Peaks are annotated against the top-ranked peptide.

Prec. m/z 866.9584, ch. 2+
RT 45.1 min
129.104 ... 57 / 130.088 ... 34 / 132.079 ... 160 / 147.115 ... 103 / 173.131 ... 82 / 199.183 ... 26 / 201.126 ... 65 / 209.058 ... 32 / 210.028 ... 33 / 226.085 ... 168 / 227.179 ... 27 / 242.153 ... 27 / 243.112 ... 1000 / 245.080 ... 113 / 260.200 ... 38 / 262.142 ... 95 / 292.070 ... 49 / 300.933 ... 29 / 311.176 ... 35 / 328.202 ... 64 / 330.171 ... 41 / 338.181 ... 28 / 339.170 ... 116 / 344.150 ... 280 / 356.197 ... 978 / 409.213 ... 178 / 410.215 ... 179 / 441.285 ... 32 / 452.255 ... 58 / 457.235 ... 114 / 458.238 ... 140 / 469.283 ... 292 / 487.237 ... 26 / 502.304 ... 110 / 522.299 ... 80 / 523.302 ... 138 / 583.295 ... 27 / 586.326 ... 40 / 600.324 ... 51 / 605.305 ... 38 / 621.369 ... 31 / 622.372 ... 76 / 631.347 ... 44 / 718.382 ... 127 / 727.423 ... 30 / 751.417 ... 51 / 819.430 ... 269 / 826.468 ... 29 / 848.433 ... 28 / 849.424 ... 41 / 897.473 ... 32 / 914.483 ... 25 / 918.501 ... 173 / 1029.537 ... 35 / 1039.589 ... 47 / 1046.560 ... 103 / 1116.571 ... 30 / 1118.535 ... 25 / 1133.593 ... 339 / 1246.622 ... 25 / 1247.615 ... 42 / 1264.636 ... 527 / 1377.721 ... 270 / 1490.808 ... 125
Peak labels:
  147.115 y1
  260.200 y2
  502.304 y4
  631.347 y5
  718.382 y6
  819.430 y7
  410.215 y7^2+
  918.501 y8
  1046.560 y9
  1133.593 y10
  1264.636 y11
  1377.721 y12
  1490.808 y13
  243.112 b2
  356.197 b3
  469.283 b4
  600.324 b5
  914.483 b8
  129.104 y1-H2O
  130.088 y1-NH3
  1029.537 y9-NH3
  1116.571 y10-NH3
  1246.622 y11-H2O
  1247.615 y11-NH3
  226.085 b2-NH3
  339.170 b3-NH3
  452.255 b4-NH3
  583.295 b5-NH3
  328.202 a3
  441.285 a4
  173.131 int. VT-CO
  199.183 int. LI-CO
  201.126 int. VT
  227.179 int. LI
  242.153 int. QL
Likeliest peptide: NQLIMSQVTSENQIK (confidence 0.99)
Chemical formula: C72H125N21O26S; Intensity explained: 74%

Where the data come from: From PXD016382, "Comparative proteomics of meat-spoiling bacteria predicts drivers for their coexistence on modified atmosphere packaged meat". The sample: material: bacterial cells; medium: meat simulation medium; time: exponential growth phase. Protease: trypsin. MS2 spectra: HCD, acquired on Q Exactive HF-X.